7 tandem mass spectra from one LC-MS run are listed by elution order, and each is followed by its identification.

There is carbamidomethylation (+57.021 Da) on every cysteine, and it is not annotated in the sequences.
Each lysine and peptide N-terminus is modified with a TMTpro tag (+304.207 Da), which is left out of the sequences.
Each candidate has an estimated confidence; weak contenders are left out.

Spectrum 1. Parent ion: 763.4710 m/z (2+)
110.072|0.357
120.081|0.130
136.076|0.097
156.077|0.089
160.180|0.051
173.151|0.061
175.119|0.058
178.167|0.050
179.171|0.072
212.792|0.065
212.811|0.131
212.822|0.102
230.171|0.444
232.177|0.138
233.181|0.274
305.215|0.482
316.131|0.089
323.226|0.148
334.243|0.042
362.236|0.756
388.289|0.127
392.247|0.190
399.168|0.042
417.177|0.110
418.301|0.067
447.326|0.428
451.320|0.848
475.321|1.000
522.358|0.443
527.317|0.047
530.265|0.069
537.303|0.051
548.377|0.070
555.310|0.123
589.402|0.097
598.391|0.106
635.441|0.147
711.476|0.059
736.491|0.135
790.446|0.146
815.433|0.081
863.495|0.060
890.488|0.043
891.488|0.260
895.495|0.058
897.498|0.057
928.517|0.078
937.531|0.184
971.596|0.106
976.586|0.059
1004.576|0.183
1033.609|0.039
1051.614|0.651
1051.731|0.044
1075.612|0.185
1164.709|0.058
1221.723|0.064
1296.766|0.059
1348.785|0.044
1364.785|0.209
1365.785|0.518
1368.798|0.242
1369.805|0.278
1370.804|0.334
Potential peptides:
1. GLPW(diox)TLAK	fairly high
Cleavages seen: 6 of 7; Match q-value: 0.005; Protein match: Oxaloacetate tautomerase FAHD1, mitochondrial (FAHD1, Q6P587)
Matched peaks:
- tag ion, 305.215
- int. PW(diox), 316.131
- a(1)+, 334.243
- b(1)+, 362.236
- int. PW(diox)T-H2O, 399.168
- int. PW(diox)T, 417.177
- a(2)+, 447.326
- y(1)+, 451.320
- b(2)+, 475.321
- y(2)+, 522.358
- int. LPW(diox)T, 530.265
- y(3)+, 635.441
- y(4)+, 736.491
- b(4)+, 790.446
- a(5)+, 863.495
- b(5)+, 891.488
- y(5)-NH3+, 937.531
- a(6)+, 976.586
- b(6)+, 1004.576
- y(6)-H2O+, 1033.609
- y(6)+, 1051.614
- b(7)+, 1075.612

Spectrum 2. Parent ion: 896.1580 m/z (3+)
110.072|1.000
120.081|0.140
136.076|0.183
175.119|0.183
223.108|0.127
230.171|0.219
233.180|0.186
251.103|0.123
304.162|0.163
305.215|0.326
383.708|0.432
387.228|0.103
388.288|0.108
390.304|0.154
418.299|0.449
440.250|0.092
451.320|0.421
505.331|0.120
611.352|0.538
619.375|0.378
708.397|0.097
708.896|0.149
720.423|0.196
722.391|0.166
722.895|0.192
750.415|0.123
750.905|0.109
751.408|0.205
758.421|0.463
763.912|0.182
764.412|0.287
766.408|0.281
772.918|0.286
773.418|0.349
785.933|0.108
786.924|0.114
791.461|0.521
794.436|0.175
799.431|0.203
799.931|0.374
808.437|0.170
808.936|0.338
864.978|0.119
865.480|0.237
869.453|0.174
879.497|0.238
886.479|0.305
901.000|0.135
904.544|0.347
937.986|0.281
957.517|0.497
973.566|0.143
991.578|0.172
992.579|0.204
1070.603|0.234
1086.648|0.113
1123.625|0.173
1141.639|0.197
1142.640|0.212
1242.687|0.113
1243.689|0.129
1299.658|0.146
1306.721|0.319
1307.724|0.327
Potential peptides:
1. ISNTAISISDHTALAQFCK with an M+1 precursor	high
Cleavages seen: 16 of 18; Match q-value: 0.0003; Protein match: Trifunctional purine biosynthetic protein adenosine-3 (GART, P22102)
Matched peaks:
- imm H, 110.072
- imm F, 120.081
- tag ion, 305.215
- a(1)+, 390.304
- b(1)+, 418.299
- y(1)+, 451.320
- b(2)+, 505.331
- y(2)+, 611.352
- b(3)+, 619.375
- b(4)+, 720.423
- b(11)++, 722.391
- b(11)++ iso1, 722.895
- y(3)+, 758.421
- b(12)-H2O++, 763.912
- b(12)-H2O++ iso1, 764.412
- b(12)++, 772.918
- b(12)++ iso1, 773.418
- b(5)+, 791.461
- b(13)-H2O++, 799.431
- b(13)-H2O++ iso1, 799.931
- b(13)++, 808.437
- b(13)++ iso1, 808.936
- b(14)++, 864.978
- b(14)++ iso1, 865.480
- y(4)-NH3+, 869.453
- y(4)+, 886.479
- b(6)+, 904.544
- y(5)+, 957.517
- b(7)-H2O+, 973.566
- b(7)+, 991.578
- b(7)+ iso1, 992.579
- y(6)+, 1070.603
- b(8)-H2O+, 1086.648
- y(7)+, 1141.639
- y(7)+ iso1, 1142.640
- y(8)+, 1242.687
- y(8)+ iso1, 1243.689
- b(10)+, 1306.721
- b(10)+ iso1, 1307.724

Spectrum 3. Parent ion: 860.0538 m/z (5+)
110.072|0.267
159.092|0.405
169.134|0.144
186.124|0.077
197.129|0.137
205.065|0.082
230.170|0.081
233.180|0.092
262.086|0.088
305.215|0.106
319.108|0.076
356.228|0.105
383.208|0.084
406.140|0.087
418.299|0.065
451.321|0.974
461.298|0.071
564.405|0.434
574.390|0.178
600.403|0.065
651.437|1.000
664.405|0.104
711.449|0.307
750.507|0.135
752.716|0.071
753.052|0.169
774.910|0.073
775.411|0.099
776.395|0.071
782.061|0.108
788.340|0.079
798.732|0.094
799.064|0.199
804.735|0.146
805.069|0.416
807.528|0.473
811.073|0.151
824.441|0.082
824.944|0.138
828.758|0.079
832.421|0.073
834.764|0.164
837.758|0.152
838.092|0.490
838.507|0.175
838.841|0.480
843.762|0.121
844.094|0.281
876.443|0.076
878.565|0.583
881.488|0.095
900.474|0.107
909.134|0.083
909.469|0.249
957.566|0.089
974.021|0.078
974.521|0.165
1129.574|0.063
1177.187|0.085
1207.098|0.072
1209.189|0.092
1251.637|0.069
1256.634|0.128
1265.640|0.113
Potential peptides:
1. LGVHPLSCHGWVLGEHGDSSVPVWSGM(ox)NVAGVSLK with an M+3 precursor	fairly high
Cleavages seen: 16 of 34; Protein match: L-lactate dehydrogenase A chain (LDHA, P00338)
Matched peaks:
- imm H, 110.072
- imm W, 159.092
- int. VP-CO, 169.134
- int. VP, 197.129
- int. GM(ox), 205.065
- int. M(ox)N, 262.086
- tag ion, 305.215
- int. GM(ox)N, 319.108
- b(4)++, 356.228
- int. PVW, 383.208
- int. SGM(ox)N, 406.140
- b(1)+, 418.299
- y(1)+, 451.321
- b(6)++, 461.298
- y(2)+, 564.405
- b(3)+, 574.390
- y(3)+, 651.437
- b(4)+, 711.449
- y(4)+, 750.507
- b(18)+++, 752.716
- b(18)+++ iso1, 753.052
- b(11)++, 774.910
- b(11)++ iso1, 775.411
- y(5)+, 807.528
- b(12)++, 824.441
- b(12)++ iso1, 824.944
- b(21)+++, 843.762
- b(21)+++ iso1, 844.094
- y(6)+, 878.565
- b(23)+++, 909.134
- b(23)+++ iso1, 909.469
- b(15)++, 974.021
- b(15)++ iso1, 974.521

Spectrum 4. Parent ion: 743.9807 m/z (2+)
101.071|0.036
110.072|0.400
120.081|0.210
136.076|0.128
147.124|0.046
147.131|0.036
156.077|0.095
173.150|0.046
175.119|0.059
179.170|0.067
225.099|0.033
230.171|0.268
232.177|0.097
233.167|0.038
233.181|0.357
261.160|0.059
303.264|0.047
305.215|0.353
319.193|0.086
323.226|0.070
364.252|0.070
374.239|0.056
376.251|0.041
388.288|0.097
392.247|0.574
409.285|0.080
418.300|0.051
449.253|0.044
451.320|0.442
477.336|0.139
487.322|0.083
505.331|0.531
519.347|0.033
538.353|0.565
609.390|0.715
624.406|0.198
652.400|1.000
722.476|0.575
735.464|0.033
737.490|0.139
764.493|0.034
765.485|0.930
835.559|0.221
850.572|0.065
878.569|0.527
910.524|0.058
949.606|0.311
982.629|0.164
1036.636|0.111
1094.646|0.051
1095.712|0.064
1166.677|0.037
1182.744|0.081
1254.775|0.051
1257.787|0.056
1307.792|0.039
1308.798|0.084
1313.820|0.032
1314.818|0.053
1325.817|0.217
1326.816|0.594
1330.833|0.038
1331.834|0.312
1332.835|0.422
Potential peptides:
1. SLFIIASK	high
Cleavages seen: 7 of 7; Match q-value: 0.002; Protein match: Glucose-6-phosphate isomerase (GPI, P06744); Termini: one end was not made by the enzyme
Matched peaks:
- imm F, 120.081
- int. LF-CO, 233.167
- int. LF, 261.160
- tag ion, 305.215
- a(1)+, 364.252
- b(1)+, 392.247
- y(1)+, 451.320
- a(2)+, 477.336
- b(2)-H2O+, 487.322
- b(2)+, 505.331
- y(2)+, 538.353
- y(3)+, 609.390
- a(3)+, 624.406
- b(3)+, 652.400
- y(4)+, 722.476
- precursor-NH3++, 735.464
- a(4)+, 737.490
- b(4)+, 765.485
- y(5)+, 835.559
- a(5)+, 850.572
- b(5)+, 878.569
- b(6)+, 949.606
- y(6)+, 982.629
- b(7)+, 1036.636
- y(7)+, 1095.712

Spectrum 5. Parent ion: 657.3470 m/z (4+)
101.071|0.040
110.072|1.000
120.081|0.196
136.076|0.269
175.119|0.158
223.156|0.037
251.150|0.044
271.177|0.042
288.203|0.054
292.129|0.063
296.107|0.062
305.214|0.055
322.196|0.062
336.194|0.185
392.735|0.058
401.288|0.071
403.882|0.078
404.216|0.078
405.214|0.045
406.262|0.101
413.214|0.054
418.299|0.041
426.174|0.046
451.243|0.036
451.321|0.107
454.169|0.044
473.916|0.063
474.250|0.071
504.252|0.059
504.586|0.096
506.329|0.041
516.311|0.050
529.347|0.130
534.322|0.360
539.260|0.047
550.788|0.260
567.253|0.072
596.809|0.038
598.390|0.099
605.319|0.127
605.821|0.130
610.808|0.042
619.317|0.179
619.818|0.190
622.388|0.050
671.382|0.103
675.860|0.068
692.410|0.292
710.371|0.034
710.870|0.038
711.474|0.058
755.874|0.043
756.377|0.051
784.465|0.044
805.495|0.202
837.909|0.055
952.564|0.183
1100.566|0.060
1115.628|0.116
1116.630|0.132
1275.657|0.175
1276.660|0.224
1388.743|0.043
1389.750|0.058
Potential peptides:
1. TQHLSNDHICYFLYQILR with an M+1 precursor	high
Cleavages seen: 15 of 17; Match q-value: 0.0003; Protein match: Mitogen-activated protein kinase 1 (MAPK1, P28482)
Matched peaks:
- imm Q, 101.071
- imm H, 110.072
- imm F, 120.081
- imm Y, 136.076
- y(1)+, 175.119
- int. HL-CO, 223.156
- int. HL, 251.150
- y(2)-NH3+, 271.177
- y(2)+, 288.203
- int. YQ, 292.129
- tag ion, 305.214
- b(3)++, 336.194
- b(4)++, 392.735
- y(3)+, 401.288
- int. LYQ, 405.214
- b(1)+, 406.262
- b(8)+++, 413.214
- int. SNDH, 454.169
- b(10)+++, 504.252
- b(10)+++ iso1, 504.586
- a(2)+, 506.329
- b(2)-H2O+, 516.311
- y(4)+, 529.347
- b(2)+, 534.322
- b(7)++, 550.788
- b(8)-NH3++, 610.808
- b(8)++, 619.317
- b(8)++ iso1, 619.818
- b(3)+, 671.382
- b(9)++, 675.860
- y(5)+, 692.410
- b(10)++, 755.874
- b(10)++ iso1, 756.377
- b(4)+, 784.465
- y(6)+, 805.495
- y(7)+, 952.564
- b(7)+, 1100.566
- y(8)+, 1115.628
- y(8)+ iso1, 1116.630
- y(9)+, 1275.657
- y(9)+ iso1, 1276.660
- y(10)+, 1388.743
- y(10)+ iso1, 1389.750

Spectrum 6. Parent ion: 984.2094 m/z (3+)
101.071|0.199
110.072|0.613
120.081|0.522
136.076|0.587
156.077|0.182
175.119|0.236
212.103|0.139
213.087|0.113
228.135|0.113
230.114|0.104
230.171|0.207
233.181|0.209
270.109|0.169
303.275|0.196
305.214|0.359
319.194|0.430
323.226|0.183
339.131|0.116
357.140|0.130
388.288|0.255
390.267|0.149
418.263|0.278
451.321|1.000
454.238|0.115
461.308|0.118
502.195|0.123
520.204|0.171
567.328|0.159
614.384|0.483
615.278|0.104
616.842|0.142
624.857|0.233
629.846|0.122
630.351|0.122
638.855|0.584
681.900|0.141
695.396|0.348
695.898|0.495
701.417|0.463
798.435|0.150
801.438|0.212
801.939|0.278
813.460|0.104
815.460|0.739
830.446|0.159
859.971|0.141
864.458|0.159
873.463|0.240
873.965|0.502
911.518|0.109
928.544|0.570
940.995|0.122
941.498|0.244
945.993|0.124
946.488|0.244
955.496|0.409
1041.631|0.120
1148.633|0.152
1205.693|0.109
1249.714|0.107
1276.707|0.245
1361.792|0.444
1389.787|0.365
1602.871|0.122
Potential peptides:
1. RYFYLTQLPDGSYILNSYK with an M+1 precursor	high
Cleavages seen: 10 of 18; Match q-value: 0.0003; Protein match: Dedicator of cytokinesis protein 11 (DOCK11, Q5JSL3)
Matched peaks:
- imm Q, 101.071
- imm F, 120.081
- imm Y, 136.076
- int. TQ-H2O, 212.103
- int. PD, 213.087
- int. LN, 228.135
- int. TQ, 230.114
- int. PDG, 270.109
- tag ion, 305.214
- int. PDGS, 357.140
- y(1)+, 451.321
- int. PDGSY, 520.204
- y(2)+, 614.384
- b(7)-H2O++, 629.846
- b(7)-H2O++ iso1, 630.351
- b(7)++, 638.855
- b(8)++, 695.396
- b(8)++ iso1, 695.898
- y(3)+, 701.417
- y(4)-NH3+, 798.435
- b(10)++, 801.438
- b(10)++ iso1, 801.939
- y(4)+, 815.460
- b(12)-H2O++, 864.458
- b(12)++, 873.463
- b(12)++ iso1, 873.965
- y(5)-NH3+, 911.518
- y(5)+, 928.544
- b(13)-H2O++, 945.993
- b(13)-NH3++, 946.488
- y(6)+, 1041.631
- b(7)+, 1276.707
- a(8)+, 1361.792
- b(8)+, 1389.787

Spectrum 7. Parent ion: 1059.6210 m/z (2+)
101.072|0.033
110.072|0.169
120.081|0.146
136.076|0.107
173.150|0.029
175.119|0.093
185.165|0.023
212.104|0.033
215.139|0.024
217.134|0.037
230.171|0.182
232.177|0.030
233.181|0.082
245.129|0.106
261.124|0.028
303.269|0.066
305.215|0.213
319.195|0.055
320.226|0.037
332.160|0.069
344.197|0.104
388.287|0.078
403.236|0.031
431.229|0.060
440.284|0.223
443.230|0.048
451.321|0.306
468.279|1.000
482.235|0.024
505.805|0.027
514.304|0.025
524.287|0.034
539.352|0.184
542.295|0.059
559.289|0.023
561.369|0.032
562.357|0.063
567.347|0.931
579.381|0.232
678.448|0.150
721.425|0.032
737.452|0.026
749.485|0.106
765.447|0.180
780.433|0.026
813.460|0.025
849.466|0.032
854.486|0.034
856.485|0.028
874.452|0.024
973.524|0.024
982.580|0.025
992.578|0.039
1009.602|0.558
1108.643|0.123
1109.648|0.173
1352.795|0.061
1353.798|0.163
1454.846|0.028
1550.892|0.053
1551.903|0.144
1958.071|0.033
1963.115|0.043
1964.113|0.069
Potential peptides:
1. YVPTPFVPYAVQK with an M+1 precursor	high
Cleavages seen: 8 of 12; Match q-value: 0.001; Protein match: Glucose 1,6-bisphosphate synthase (PGM2L1, Q6PCE3)
Matched peaks:
- imm Q, 101.072
- imm F, 120.081
- imm Y, 136.076
- int. PF-CO, 217.134
- int. PF, 245.129
- int. PY, 261.124
- tag ion, 305.215
- int. PYA, 332.160
- int. PFV, 344.197
- int. VPYA, 431.229
- a(1)+, 440.284
- int. PTPF, 443.230
- y(1)+, 451.321
- b(1)+, 468.279
- a(2)+, 539.352
- int. PTPFV, 542.295
- int. PYAVQ, 559.289
- y(2)-H2O+, 561.369
- y(2)-NH3+, 562.357
- b(2)+, 567.347
- y(2)+, 579.381
- y(3)+, 678.448
- a(4)+, 737.452
- y(4)+, 749.485
- b(4)+, 765.447
- y(6)-NH3+, 992.578
- y(6)+, 1009.602
- b(7)+, 1108.643
- b(7)+ iso1, 1109.648
- y(9)+, 1352.795
- y(9)+ iso1, 1353.798
- y(11)+, 1550.892
- y(11)+ iso1, 1551.903

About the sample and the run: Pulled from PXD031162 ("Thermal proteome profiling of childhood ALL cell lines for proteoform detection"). Sample: Homo sapiens. Sample conditions: material: cells; health: childhood B cell precursor acute lymphoblastic leukemia; extract: soluble protein after heat treatment; fraction: 55. Cleaved with trypsin. Acquisition: HCD on Q Exactive HF.